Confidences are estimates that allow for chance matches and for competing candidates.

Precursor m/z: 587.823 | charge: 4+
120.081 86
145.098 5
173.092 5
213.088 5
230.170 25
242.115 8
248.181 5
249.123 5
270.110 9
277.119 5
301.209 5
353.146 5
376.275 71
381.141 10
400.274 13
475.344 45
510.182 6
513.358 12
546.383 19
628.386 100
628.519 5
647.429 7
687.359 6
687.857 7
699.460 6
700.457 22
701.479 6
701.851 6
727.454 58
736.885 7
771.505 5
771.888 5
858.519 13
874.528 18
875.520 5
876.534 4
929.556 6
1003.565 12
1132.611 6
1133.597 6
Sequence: not identified
Observed mass: 2347.263 Da

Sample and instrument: Sample origin: Homo sapiens. Sample details: material: vitreous humor. Enzymatic digestion was performed using trypsin. Peptides were fragmented with HCD and the spectra were recorded on Orbitrap Exploris 480.